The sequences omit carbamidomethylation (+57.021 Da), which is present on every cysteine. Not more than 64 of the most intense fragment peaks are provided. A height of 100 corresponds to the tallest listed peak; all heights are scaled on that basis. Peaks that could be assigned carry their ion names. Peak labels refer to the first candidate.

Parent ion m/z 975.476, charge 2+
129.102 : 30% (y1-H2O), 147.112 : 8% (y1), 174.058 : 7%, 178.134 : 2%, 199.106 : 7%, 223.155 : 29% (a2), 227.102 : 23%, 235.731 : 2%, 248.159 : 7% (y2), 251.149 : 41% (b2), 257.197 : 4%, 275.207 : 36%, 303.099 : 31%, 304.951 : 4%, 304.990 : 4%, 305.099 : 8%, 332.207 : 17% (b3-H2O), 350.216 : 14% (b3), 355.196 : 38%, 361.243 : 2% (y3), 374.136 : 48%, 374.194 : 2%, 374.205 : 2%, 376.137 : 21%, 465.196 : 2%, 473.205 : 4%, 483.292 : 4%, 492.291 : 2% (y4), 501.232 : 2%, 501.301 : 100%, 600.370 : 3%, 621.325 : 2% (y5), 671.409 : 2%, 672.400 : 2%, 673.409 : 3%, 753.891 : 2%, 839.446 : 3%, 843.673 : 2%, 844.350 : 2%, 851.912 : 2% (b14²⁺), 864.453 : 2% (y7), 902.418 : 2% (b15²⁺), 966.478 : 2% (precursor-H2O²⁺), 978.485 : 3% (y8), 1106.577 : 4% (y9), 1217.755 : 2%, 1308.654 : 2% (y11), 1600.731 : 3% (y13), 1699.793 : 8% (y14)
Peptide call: HLVYESDKNKDEMLTK
P(correct): 0.99
Other possibilities: none
Modified residues: none; Elemental formula: C84H136N22O29S; Theoretical neutral mass: 1948.9564 Da; Share of listed intensity explained: 33%; Bonds covered: 11 of 15; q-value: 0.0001; From protein: Reticulocalbin-1 (Rcn1, Q05186); Position in protein: 281-296; Species: Mus musculus; Order not shown by the fragments: H1-L2, Y4-E5, S6-D7, K10-D11

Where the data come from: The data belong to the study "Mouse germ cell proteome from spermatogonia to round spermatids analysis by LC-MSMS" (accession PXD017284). The sample is from Mus musculus. Conditions of this sample: material: male germ cells; fraction: fraction 1. Proteins were subjected to digestion with trypsin. Data were collected with HCD fragmentation on Q Exactive HF.